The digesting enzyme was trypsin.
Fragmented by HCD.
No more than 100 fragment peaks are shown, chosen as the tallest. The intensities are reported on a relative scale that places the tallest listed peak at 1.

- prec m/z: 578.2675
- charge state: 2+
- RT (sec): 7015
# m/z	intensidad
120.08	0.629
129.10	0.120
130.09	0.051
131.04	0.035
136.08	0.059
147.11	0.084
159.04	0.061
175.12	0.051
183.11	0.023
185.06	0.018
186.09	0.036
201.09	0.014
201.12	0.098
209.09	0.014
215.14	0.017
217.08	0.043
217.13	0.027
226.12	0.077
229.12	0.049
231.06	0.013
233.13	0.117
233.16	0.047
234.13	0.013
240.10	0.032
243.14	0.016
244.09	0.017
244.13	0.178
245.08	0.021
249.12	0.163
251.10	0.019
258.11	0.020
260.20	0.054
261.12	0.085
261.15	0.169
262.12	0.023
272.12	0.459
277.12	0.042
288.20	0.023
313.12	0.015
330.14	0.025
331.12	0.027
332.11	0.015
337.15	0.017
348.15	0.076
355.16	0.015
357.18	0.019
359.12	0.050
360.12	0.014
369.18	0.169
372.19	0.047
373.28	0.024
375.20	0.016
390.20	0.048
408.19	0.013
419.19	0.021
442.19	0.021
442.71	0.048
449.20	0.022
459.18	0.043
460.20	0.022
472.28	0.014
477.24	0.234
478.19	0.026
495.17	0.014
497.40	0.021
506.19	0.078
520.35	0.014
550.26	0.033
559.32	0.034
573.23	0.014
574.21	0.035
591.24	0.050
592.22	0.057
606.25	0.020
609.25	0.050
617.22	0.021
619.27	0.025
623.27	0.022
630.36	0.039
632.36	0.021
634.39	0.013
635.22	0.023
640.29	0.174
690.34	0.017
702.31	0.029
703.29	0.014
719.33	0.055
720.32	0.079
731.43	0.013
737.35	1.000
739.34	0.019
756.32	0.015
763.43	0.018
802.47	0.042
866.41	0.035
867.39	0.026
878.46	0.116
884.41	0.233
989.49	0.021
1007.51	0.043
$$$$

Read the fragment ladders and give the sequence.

A neutral mass of 1154.520 Da follows from the precursor at m/z 578.2675 with charge 2+.

From the C-terminus, the y series, with water plus one proton (19.018) as its origin:
y1 147.11: +128.09 = K
y2 261.15: +114.04 = N
y3 390.20: +129.05 = E
y5 640.29: +250.09 = a gap (could be S + Y, in either order)
y6 737.35: +97.06 = P
y7 884.41: +147.06 = F
Subtract the last y ion from the whole peptide (MH+): 271.12 = a gap (could be D + R, in either order)

b series, read from the N-terminus, beginning at a proton (1.007):
b1 159.04: +158.03 = D with the terminal +43.01
b2 272.12: +113.08 = L/I
b3 419.19: +147.07 = F

From these steps alone: (carb)-DLFP[250.09]ENK. L is written for L/I.

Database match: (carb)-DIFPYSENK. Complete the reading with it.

250.09 Da is YS, whose residues add up to 250.095.
Peptide mass: 1154.524 Da (calculated).

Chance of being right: 99%
What each peak is: 737.35 -> y_6 | 120.08 -> imm. F | 272.12 -> b_2 | 884.41 -> y_7 | 244.13 -> a_2 | 640.29 -> y_5 | 369.18 -> y_6^2 | 261.15 -> y_2 | 129.10 -> y_1-H2O | 233.13 -> internal PY-CO | 261.12 -> internal PY | 147.11 -> y_1 | 720.32 -> y_6-NH3 | 348.15 -> internal PYS | 159.04 -> b_1 | 136.08 -> imm. Y | 719.33 -> y_6-H2O | 130.09 -> y_1-NH3 | 591.24 -> internal PYSEN | 390.20 -> y_3 | 442.71 -> y_7^2 | 372.19 -> y_3-H2O | 217.08 -> internal SE | 866.41 -> y_7-H2O | 131.04 -> a_1 | 331.12 -> internal SEN | 867.39 -> y_7-NH3 | 330.14 -> internal PYS-H2O | 460.20 -> y_4-NH3 | 419.19 -> b_3 | 251.10 -> internal YS | 244.09 -> internal EN | 243.14 -> y_2-H2O | 313.12 -> internal SEN-H2O | 408.19 -> internal FPY